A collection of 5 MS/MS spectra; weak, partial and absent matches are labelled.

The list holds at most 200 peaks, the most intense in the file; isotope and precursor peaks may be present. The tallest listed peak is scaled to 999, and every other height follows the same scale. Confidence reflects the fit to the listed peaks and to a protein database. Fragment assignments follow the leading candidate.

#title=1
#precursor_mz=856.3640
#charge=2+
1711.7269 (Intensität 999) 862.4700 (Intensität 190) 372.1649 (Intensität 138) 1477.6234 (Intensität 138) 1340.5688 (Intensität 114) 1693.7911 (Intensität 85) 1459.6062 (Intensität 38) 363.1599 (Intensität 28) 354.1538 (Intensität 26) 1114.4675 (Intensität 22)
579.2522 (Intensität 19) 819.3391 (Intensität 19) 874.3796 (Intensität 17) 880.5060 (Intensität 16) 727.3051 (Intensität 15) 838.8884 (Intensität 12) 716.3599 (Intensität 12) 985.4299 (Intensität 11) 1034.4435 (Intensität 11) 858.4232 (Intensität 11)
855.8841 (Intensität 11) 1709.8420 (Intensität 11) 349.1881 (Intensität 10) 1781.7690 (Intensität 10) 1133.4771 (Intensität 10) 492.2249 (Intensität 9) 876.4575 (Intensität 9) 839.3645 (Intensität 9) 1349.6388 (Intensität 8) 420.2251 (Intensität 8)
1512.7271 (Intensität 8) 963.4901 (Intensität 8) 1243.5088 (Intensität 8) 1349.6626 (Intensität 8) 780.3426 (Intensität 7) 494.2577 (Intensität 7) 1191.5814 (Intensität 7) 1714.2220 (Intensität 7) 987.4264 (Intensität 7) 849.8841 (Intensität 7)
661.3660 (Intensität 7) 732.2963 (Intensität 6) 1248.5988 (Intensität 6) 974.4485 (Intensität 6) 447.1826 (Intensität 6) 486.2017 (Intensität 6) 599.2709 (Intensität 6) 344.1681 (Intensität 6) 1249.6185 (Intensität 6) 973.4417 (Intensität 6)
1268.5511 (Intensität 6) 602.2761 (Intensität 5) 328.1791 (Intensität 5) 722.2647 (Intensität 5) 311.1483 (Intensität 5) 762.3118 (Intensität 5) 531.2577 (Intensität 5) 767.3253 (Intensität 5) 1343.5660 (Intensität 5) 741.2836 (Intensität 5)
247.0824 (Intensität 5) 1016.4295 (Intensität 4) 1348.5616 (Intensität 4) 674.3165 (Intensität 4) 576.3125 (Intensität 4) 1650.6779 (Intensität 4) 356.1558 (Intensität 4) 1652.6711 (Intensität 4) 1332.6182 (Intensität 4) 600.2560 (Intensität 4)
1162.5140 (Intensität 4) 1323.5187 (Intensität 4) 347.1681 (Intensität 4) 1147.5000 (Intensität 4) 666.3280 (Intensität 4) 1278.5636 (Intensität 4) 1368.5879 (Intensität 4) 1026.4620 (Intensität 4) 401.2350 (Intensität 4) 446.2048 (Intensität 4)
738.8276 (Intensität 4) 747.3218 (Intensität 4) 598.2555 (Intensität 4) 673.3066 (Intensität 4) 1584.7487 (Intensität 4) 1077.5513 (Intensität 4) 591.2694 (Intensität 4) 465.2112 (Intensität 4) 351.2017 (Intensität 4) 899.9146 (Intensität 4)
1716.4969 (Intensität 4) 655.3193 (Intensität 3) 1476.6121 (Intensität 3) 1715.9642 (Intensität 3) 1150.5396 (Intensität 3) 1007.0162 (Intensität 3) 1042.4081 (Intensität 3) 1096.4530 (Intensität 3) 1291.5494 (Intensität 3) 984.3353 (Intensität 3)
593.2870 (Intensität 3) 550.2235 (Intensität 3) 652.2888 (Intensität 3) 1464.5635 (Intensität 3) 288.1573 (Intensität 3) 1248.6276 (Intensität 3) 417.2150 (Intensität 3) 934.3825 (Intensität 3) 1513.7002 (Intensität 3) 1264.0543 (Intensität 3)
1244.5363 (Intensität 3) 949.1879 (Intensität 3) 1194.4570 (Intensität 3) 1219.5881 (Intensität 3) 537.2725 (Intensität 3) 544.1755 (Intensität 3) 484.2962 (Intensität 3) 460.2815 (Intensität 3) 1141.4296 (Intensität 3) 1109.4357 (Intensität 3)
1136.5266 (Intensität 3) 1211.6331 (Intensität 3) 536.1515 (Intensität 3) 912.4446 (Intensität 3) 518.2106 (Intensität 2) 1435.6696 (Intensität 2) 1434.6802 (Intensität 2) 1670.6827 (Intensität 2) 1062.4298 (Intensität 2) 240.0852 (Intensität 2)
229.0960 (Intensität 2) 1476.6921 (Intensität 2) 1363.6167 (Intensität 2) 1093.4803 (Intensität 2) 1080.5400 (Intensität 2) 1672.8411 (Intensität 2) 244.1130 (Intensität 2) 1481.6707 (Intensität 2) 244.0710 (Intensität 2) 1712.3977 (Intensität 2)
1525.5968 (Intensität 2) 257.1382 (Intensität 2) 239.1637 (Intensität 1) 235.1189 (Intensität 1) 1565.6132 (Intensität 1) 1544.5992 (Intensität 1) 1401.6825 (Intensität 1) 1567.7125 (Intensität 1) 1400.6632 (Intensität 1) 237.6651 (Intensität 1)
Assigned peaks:
m/z 1711.7269: precursor
m/z 372.1649: b3
m/z 1477.6234: y12
m/z 1340.5688: y11
m/z 1459.6062: y12-H2O
m/z 354.1538: b3-H2O
m/z 1114.4675: y9
m/z 579.2522: y5
m/z 874.3796: b7
m/z 727.3051: b6
m/z 985.4299: y8
m/z 1133.4771: b9
m/z 492.2249: y4
m/z 1243.5088: y10
m/z 974.4485: b8 iso1
m/z 344.1681: a3
m/z 973.4417: b8
m/z 722.2647: y6-NH3
m/z 762.3118: int(PEEFVC[Carbamidomethyl])
m/z 1348.5616: b11
m/z 1323.5187: y11-NH3
m/z 598.2555: b5
m/z 1096.4530: y9-H2O
m/z 1565.6132: b13
Likeliest peptide: AYHPEEFVC[Carbamidomethyl]SQC[Carbamidomethyl]GK [fairly high]
Calculated mass: 1710.7130 Da | Protein match: PDZ and LIM domain protein 7 (PDLIM7, Q9NR12) | Termini: one end was not made by the enzyme

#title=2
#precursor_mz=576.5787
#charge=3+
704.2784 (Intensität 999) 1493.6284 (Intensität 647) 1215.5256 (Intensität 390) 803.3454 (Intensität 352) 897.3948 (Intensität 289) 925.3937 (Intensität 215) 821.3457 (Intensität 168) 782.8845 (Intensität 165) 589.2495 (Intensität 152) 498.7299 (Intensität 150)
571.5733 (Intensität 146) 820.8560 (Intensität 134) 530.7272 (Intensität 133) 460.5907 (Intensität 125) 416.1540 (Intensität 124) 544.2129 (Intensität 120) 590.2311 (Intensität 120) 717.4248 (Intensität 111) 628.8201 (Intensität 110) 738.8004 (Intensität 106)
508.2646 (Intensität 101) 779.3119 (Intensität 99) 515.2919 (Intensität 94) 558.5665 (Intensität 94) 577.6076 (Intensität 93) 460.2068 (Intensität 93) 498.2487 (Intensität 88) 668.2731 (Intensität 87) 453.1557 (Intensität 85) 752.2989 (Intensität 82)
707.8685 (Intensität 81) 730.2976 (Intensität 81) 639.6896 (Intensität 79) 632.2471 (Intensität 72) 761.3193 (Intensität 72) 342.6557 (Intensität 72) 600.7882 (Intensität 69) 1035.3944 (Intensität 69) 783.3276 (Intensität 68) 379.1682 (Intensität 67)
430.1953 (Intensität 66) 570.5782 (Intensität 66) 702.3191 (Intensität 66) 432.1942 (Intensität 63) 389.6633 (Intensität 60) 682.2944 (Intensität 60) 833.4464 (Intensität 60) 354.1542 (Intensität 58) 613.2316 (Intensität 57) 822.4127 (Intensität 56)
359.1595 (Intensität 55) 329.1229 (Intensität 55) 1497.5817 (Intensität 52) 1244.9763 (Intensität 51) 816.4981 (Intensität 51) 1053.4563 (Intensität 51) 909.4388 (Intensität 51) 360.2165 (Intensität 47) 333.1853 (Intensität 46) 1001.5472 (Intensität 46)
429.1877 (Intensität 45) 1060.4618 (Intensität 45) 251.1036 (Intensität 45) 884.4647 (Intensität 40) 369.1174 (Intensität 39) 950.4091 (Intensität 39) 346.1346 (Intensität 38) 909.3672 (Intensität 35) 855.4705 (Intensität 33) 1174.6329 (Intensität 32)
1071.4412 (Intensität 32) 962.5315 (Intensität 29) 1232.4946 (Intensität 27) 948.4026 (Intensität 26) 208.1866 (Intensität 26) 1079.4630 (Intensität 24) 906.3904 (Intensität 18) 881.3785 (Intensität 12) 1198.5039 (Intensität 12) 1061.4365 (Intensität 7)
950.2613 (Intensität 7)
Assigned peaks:
m/z 704.2784: y6
m/z 1493.6284: y12
m/z 1215.5256: y10
m/z 803.3454: y7
m/z 897.3948: a7
m/z 925.3937: b7
m/z 589.2495: y5
m/z 820.8560: y13^2
m/z 738.8004: y12-NH3^2
m/z 460.2068: y4
m/z 632.2471: b5-H2O
m/z 570.5782: precursor-H2O^3
m/z 389.6633: b6^2
m/z 359.1595: y3
m/z 429.1877: int(YHQ)
m/z 1060.4618: y9-H2O
m/z 950.4091: y8
m/z 1198.5039: y10-NH3
m/z 1061.4365: y9-NH3
Likeliest peptide: SFDYHQFVDETN[Ammonia-loss]DK [medium]

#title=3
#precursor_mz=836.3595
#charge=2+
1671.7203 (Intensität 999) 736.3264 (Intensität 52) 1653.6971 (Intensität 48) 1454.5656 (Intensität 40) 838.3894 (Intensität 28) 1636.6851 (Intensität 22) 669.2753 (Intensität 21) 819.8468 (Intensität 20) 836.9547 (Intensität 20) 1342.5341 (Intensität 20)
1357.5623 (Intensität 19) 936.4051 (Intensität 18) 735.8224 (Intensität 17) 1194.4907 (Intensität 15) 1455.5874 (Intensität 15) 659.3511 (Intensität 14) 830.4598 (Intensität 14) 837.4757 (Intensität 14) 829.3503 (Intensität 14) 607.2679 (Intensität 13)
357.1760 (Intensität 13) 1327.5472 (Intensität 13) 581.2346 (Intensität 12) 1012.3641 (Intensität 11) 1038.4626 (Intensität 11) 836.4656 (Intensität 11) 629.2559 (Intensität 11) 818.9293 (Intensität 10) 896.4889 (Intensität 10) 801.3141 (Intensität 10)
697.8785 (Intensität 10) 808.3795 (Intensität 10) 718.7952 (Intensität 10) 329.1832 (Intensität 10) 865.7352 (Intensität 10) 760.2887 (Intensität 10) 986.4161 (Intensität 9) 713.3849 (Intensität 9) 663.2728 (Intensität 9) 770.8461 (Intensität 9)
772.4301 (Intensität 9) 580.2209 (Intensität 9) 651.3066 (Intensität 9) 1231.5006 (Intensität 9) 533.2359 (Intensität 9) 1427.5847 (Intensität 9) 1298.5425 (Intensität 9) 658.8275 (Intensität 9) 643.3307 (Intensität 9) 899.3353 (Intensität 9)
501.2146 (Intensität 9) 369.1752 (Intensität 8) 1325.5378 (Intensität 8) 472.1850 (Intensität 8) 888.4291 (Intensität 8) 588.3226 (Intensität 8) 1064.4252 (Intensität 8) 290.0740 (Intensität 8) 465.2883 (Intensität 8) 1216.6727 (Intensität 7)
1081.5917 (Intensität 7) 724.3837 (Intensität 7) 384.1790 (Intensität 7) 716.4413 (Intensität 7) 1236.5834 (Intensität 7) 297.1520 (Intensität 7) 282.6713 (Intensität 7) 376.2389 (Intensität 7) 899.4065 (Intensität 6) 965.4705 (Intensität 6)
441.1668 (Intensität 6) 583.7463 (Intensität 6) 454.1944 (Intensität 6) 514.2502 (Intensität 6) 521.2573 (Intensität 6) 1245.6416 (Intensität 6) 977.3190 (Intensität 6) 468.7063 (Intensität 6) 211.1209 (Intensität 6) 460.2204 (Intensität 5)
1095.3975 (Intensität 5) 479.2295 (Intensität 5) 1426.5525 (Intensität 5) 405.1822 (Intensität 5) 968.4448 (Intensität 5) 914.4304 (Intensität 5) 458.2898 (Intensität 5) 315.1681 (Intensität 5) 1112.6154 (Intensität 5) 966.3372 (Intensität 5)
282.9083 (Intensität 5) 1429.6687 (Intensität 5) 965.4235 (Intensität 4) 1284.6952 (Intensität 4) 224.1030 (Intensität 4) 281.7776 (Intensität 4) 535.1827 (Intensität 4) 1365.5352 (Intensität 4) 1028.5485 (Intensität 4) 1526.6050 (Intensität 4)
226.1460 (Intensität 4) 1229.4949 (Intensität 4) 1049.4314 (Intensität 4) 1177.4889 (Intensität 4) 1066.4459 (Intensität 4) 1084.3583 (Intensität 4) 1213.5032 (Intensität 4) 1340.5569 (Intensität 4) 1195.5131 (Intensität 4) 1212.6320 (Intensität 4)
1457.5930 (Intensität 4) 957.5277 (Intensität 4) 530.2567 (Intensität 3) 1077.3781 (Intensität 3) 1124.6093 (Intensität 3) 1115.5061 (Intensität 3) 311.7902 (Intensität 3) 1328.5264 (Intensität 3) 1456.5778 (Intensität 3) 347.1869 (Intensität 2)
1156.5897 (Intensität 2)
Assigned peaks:
m/z 1671.7203: precursor
m/z 736.3264: y6
m/z 1454.5656: b12
m/z 669.2753: b6-NH3
m/z 1357.5623: y11
m/z 936.4051: b8
m/z 735.8224: y12^2
m/z 1194.4907: b10
m/z 607.2679: y5
m/z 329.1832: y3-H2O
m/z 986.4161: y8
m/z 1325.5378: b11
m/z 297.1520: b3-H2O
m/z 460.2204: y4-H2O
m/z 315.1681: b3
m/z 1229.4949: y10
m/z 1340.5569: y11-NH3
m/z 347.1869: y3
Likeliest peptide: NSLQDQLDEEMEAK with a sodium ion in place of a proton (+21.982 Da); the site is not settled [low]

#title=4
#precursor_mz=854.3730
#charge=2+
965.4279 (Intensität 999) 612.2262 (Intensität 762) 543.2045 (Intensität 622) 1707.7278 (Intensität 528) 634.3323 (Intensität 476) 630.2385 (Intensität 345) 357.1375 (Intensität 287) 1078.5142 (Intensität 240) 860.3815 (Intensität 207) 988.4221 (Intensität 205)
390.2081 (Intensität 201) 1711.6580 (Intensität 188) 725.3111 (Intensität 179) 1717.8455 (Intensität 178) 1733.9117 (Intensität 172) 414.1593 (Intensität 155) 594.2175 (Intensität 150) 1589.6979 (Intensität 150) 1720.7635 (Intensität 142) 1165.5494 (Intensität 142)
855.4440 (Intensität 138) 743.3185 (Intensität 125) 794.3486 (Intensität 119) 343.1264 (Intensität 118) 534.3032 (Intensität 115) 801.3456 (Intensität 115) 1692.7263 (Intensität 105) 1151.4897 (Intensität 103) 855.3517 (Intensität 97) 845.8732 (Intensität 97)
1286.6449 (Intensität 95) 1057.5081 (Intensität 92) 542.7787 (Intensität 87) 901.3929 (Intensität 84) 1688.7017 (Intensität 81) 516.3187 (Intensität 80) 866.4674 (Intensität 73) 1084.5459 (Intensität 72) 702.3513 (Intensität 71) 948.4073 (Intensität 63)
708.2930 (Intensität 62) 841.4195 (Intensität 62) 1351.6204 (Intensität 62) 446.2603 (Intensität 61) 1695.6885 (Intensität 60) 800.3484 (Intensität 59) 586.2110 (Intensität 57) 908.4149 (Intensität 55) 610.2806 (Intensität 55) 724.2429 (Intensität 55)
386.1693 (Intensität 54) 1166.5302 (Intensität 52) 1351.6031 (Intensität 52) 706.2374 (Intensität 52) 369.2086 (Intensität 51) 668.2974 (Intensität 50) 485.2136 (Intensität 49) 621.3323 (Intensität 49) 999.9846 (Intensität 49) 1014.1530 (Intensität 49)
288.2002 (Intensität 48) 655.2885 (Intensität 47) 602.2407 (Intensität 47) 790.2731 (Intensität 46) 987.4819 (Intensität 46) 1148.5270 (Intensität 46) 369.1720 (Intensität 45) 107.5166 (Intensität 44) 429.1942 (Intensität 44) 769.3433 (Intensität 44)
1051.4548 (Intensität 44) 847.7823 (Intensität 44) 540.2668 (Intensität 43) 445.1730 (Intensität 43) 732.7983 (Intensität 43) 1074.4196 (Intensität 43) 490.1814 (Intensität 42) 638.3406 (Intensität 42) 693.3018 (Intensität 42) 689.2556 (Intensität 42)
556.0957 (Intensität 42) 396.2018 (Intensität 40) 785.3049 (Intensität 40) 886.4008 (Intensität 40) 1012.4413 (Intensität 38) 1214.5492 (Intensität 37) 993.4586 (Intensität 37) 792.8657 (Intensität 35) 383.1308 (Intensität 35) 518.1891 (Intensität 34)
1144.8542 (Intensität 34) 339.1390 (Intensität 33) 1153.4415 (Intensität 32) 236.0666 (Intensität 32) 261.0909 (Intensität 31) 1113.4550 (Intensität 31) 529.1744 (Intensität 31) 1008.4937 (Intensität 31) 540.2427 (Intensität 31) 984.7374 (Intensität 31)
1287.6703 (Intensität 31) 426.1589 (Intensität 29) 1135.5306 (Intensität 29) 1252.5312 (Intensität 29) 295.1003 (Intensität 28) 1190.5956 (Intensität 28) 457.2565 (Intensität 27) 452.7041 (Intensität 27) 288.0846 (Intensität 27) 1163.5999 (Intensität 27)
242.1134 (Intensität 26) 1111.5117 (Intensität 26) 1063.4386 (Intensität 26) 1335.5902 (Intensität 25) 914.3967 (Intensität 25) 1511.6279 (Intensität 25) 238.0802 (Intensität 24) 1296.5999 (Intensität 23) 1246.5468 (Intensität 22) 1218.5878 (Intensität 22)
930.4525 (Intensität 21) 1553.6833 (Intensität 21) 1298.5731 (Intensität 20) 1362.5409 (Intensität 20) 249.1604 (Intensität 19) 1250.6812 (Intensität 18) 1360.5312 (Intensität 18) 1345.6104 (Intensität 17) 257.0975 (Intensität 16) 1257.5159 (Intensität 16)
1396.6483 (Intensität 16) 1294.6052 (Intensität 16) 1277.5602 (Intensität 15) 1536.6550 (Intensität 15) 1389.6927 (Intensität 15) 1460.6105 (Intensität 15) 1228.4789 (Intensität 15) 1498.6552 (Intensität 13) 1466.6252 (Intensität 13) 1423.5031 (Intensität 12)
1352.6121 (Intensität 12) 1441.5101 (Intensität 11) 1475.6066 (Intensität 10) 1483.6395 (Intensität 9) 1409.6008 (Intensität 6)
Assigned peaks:
m/z 965.4279: y8
m/z 612.2262: b7-H2O
m/z 543.2045: b6
m/z 634.3323: y5
m/z 630.2385: b7
m/z 357.1375: b4
m/z 1078.5142: y9
m/z 390.2081: y3
m/z 725.3111: b8-H2O
m/z 414.1593: b5
m/z 1165.5494: y10
m/z 743.3185: b8
m/z 794.3486: y6
m/z 845.8732: precursor-NH3^2
m/z 948.4073: y8-NH3
m/z 800.3484: b9
m/z 908.4149: y7
m/z 386.1693: a5
m/z 1351.6031: y12
m/z 602.2407: a7
m/z 1148.5270: y10-NH3
m/z 1074.4196: b11
m/z 1153.4415: b12-H2O
m/z 242.1134: b3
m/z 914.3967: b10
m/z 1553.6833: y14
m/z 1294.6052: y11
m/z 1277.5602: y11-NH3
m/z 1536.6550: y14-NH3
m/z 1466.6252: y13
m/z 1352.6121: y12 iso1
Likeliest peptide: [Delta:H(2)C(2)]-AGSDGESIGNC[Carbamidomethyl]PFSQR [fairly high]
Calculated mass: 1706.7318 Da | Protein match: Chloride intracellular channel protein 4 (CLIC4, Q9Y696)

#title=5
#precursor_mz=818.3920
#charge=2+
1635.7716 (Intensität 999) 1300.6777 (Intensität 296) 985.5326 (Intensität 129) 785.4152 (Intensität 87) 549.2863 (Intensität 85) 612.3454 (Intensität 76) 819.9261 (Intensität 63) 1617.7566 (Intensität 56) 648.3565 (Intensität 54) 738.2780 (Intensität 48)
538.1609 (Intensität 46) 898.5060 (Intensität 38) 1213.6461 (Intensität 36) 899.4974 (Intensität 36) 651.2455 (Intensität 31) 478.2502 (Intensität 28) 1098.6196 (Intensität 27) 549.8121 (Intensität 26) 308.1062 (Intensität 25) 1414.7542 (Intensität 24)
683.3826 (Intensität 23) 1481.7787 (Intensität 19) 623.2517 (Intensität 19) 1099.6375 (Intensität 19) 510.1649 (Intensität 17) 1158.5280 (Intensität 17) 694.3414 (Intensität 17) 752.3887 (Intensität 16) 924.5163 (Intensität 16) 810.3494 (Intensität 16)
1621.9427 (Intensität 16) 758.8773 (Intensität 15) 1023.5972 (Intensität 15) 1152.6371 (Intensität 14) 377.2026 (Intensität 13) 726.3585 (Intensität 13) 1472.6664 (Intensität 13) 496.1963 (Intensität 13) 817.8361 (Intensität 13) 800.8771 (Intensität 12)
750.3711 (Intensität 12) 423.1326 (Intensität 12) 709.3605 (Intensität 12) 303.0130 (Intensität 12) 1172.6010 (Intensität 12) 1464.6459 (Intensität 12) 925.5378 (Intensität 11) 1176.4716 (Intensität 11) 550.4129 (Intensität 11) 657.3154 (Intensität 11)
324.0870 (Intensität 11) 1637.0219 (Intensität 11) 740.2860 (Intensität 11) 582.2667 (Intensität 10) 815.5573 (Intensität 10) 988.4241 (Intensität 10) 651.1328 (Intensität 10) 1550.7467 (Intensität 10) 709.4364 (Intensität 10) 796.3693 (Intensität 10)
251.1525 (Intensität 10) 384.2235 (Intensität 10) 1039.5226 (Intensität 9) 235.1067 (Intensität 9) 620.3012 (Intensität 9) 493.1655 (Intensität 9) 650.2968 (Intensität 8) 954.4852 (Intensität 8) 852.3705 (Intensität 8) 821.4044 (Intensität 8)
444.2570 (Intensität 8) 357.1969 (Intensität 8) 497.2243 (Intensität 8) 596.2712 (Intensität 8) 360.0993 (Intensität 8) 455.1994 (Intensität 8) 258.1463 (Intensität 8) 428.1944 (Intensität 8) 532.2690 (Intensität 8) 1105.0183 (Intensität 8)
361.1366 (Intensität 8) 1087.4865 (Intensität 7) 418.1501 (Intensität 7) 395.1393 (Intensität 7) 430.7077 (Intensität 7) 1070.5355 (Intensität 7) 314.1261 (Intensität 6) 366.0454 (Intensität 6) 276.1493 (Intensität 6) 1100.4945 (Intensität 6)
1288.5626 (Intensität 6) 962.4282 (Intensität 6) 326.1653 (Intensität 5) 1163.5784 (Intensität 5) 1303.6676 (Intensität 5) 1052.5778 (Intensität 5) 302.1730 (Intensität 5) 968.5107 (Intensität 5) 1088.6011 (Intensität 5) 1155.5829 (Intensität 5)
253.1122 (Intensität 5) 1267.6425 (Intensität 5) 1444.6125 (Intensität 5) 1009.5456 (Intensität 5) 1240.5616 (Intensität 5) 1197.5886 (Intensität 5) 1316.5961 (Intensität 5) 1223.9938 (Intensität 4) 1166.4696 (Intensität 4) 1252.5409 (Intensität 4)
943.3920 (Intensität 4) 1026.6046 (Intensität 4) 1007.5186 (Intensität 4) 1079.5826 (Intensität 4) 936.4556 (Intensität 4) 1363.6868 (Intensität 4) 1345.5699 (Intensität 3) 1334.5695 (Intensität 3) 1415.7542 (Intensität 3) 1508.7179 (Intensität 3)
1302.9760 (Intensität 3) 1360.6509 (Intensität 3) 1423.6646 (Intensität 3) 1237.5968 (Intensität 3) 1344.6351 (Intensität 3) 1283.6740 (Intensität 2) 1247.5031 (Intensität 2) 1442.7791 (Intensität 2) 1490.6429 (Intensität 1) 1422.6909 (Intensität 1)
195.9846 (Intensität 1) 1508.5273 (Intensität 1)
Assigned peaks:
m/z 1635.7716: precursor
m/z 1300.6777: y12
m/z 985.5326: y9
m/z 785.4152: y7
m/z 549.2863: y5
m/z 648.3565: y6
m/z 738.2780: b6
m/z 538.1609: b4
m/z 898.5060: y8
m/z 1213.6461: y11
m/z 651.2455: b5
m/z 478.2502: y4
m/z 1098.6196: y10
m/z 549.8121: y10^2
m/z 308.1062: a2
m/z 623.2517: a5
m/z 510.1649: a4
m/z 1158.5280: b10
m/z 377.2026: y3
m/z 423.1326: b3
m/z 988.4241: b8
m/z 258.1463: y2-H2O
m/z 532.2690: y5-NH3
m/z 1087.4865: b9
m/z 395.1393: a3
m/z 968.5107: y9-NH3
Likeliest peptide: C[Cysteinyl]ISDLSLHVATTEK [fairly high]
Calculated mass: 1634.7644 Da | Protein match: Integrin alpha-1 (ITGA1, P56199)

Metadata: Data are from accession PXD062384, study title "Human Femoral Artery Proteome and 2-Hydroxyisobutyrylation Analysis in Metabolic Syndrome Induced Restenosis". Sample from Homo sapiens. The study examines how metabolic syndrome relates to restenosis after stenting in peripheral arterial disease, profiling the proteome and lysine 2-hydroxyisobutyrylation (Khib) in human femoral artery tissue. Whole-proteome and Khib-modified peptide analyses were performed on restenotic vessels from patients with and without metabolic syndrome. Protein cleavage by trypsin. The data come from timsTOF Pro. Peaks come from MaxQuant's processed lists, in which most multiply charged fragments are given as 1+.